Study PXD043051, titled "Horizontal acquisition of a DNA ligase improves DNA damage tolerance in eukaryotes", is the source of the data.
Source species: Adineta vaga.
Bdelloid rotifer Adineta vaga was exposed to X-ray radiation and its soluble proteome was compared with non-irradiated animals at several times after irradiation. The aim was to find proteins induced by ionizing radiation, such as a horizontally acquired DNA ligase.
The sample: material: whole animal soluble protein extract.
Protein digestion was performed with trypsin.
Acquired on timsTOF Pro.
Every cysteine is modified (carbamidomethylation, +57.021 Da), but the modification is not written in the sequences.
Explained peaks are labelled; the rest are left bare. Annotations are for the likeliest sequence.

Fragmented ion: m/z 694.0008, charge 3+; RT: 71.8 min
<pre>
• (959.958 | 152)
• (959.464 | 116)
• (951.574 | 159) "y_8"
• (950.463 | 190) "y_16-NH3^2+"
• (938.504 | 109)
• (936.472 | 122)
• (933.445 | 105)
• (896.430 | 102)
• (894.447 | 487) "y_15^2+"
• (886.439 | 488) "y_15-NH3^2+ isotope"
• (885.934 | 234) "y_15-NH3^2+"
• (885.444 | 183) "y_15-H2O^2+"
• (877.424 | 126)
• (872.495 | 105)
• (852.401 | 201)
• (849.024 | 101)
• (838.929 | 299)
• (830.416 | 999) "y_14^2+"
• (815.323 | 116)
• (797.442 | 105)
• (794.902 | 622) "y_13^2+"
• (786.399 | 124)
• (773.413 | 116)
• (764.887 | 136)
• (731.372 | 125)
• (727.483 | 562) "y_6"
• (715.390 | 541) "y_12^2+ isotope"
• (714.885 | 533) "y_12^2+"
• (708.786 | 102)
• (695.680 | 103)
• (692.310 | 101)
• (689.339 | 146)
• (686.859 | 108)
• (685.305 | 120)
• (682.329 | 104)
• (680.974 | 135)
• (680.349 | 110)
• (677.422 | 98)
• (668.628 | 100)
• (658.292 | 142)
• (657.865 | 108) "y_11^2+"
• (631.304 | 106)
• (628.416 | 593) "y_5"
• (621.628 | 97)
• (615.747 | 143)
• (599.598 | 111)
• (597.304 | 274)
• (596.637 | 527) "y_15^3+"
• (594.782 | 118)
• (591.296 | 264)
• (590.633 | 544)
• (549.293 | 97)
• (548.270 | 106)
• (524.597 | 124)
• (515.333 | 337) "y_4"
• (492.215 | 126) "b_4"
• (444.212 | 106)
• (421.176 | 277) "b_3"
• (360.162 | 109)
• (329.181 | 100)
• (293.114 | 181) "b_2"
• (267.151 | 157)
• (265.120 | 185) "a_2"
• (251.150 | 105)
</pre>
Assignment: YEQACNDFTSHVINLLR
Est. probability: 99%
PTMs: only the fixed ones | Precursor error: -1.8 ppm | Explained intensity: 54% | Backbone bonds with an ion: 9 of 16 | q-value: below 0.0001 | Neutral mass: 2078.981 Da | Order not shown by the fragments: Y1-E2, D7-T9, S10-H11, N14-R17